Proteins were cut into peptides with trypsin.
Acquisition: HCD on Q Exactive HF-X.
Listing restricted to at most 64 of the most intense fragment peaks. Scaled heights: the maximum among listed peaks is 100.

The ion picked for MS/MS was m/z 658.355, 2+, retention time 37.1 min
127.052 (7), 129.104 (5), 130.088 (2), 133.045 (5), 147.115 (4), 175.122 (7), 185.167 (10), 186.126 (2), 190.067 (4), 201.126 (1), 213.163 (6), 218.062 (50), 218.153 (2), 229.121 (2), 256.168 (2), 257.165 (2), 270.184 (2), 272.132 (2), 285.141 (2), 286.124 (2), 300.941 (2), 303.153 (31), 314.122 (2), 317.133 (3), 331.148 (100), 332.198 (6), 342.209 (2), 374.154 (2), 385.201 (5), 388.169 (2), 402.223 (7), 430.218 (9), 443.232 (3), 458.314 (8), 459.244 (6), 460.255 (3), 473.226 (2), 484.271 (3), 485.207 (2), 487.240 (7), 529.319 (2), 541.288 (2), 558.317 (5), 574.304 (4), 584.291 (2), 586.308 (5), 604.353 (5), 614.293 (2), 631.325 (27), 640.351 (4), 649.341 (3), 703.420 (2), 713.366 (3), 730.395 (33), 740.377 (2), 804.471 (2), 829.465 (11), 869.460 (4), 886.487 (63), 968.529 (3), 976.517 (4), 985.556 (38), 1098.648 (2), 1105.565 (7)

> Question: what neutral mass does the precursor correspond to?
Using (m/z − 1.00728) × 2, the mass is 1314.695 Da.

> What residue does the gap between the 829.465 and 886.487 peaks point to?
The residue mass of glycine (G) is 57.021, which matches the gap of 57.022.

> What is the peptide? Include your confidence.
{"C(+57.02)GIVGVVGNQNAK": 0.99}

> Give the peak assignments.
129.104 is y1-H2O+, 130.088 is y1-NH3+, 133.045 is a1+, 147.115 is y1+, 185.167 is int IV-CO, 190.067 is a2+, 201.126 is y2-NH3+, 213.163 is int IV, 218.062 is b2+, 218.153 is y2+, 256.168 is int VGV, 270.184 is int GIV, 303.153 is a3+, 331.148 is b3+, 332.198 is y3+, 402.223 is a4+, 430.218 is b4+, 443.232 is y4-NH3+, 459.244 is a5+, 460.255 is y4+, 487.240 is b5+, 558.317 is a6+, 574.304 is y5+, 586.308 is b6+, 614.293 is y6-NH3+, 631.325 is y6+, 649.341 is precursor-H2O++, 713.366 is y7-NH3+, 730.395 is y7+, 829.465 is y8+, 869.460 is y9-NH3+, 886.487 is y9+, 968.529 is y10-NH3+, 985.556 is y10+, 1098.648 is y11+

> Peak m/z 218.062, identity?
Assignment for m/z 218.062: b2+, i.e. the first 2 residues (CG), charge 1+.

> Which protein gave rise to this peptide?
Glutamine--fructose-6-phosphate aminotransferase [isomerizing] (glmS, A0AAW8RB48, Carnobacterium divergens), residues 2 to 14.

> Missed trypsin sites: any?
No site was missed.

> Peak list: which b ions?
b2, b3, b4, b5 and b6.